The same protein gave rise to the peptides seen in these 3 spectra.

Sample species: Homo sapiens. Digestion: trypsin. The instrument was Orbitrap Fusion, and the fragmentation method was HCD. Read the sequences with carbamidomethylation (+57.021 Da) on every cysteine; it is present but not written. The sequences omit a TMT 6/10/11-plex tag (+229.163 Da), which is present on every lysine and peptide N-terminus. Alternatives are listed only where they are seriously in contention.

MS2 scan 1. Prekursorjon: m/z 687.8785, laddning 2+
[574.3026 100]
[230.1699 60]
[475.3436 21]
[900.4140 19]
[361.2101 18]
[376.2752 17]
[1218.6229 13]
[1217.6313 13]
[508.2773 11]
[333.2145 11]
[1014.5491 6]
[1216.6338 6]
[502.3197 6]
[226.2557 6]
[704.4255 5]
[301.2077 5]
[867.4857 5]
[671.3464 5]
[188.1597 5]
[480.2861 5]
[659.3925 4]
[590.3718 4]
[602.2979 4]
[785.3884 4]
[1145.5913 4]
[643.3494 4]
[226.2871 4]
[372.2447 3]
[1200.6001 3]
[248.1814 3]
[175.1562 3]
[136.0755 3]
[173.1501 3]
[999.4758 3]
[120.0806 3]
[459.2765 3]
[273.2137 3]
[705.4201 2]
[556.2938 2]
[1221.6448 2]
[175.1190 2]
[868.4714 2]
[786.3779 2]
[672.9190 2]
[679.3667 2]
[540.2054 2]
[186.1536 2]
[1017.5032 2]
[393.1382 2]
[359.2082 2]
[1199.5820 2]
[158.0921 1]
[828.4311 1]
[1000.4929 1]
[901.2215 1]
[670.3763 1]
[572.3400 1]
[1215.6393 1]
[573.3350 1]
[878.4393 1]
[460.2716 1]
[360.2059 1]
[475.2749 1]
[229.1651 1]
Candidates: {"MFYNDVK": "almost certain"}
Ion assignments:
ion	m/z
y(1)	376.2752
y(2)	475.3436
y(3)	590.3718
y(4)	704.4255
y(5)	867.4857
y(6)	1014.5491
b(1)	361.2101
b(2)	508.2773
b(3)	671.3464
b(4)	785.3884
b(5)	900.4140
b(6)	999.4758
y(3)-NH3	573.3350
a(1)	333.2145
a(2)	480.2861
a(3)	643.3494
precursor-NH3^2	679.3667
internal YND	393.1382
F immonium	120.0806
Y immonium	136.0755
intact tag	230.1699

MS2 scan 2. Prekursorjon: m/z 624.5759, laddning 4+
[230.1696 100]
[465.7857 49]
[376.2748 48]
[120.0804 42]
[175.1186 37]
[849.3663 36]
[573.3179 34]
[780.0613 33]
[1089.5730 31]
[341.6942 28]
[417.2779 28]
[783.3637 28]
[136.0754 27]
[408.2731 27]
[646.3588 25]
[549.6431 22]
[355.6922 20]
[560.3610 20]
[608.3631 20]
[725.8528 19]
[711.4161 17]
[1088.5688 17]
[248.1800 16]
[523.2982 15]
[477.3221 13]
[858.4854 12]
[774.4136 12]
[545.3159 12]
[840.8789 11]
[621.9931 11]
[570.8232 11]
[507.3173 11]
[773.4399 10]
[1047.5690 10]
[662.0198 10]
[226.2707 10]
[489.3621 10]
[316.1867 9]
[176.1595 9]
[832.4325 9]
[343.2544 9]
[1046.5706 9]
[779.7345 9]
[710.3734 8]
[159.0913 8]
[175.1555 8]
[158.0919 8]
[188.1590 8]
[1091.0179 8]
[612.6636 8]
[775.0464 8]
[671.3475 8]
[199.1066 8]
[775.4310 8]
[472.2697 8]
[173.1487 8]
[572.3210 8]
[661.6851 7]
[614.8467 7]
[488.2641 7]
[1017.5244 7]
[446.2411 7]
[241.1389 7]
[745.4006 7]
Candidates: {"IKDN[Deamidated]DKEDGCFYFR": "almost certain"}
Ion assignments:
ion	m/z
y(1)	175.1186
y(6)	849.3663
y(9)^2	725.8528
y(10)^2	783.3637
y(11)^2	840.8789
b(1)	343.2544
b(3)^2	408.2731
b(4)^2	465.7857
b(5)^2	523.2982
b(8)^3	549.6431
b(10)^3	621.9931
y(1)-NH3	158.0919
precursor^3	832.4325
F immonium	120.0804
Y immonium	136.0754
intact tag	230.1696

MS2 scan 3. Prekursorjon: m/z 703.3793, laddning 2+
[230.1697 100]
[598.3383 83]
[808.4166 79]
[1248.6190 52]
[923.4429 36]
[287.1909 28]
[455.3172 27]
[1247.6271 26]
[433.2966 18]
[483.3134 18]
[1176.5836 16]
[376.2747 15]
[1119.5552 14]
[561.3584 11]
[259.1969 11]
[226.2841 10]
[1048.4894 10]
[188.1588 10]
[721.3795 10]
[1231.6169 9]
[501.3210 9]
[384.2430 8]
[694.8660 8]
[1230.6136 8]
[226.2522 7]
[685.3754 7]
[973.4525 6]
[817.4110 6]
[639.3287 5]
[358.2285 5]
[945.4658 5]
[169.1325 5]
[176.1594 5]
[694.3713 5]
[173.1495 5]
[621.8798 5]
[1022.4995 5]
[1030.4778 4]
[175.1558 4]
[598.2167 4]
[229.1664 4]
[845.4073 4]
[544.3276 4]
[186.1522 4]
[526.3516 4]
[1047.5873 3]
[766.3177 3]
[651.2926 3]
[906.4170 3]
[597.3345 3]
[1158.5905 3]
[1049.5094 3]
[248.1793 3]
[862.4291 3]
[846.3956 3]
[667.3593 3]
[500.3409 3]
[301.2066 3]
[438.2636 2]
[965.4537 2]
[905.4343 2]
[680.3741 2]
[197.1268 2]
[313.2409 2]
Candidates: {"GPVN[Deamidated]SCQGK": "almost certain"}
Ion assignments:
ion	m/z
y(1)	376.2747
y(2)	433.2966
y(3)	561.3584
y(4)	721.3795
y(5)	808.4166
y(6)	923.4429
y(7)	1022.4995
y(8)	1119.5552
b(1)	287.1909
b(2)	384.2430
b(3)	483.3134
b(4)	598.3383
b(5)	685.3754
b(6)	845.4073
b(7)	973.4525
b(8)	1030.4778
y(3)-NH3	544.3276
y(6)-H2O	905.4343
y(6)-NH3	906.4170
b(5)-H2O	667.3593
a(1)	259.1969
a(3)	455.3172
a(6)	817.4110
a(7)	945.4658
precursor-H2O^2	694.3713
precursor-NH3^2	694.8660
internal PV-CO	169.1325
internal PV	197.1268
intact tag	230.1697

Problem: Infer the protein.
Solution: Structural maintenance of chromosomes flexible hinge domain-containing protein 1 (SMCHD1, A6NHR9).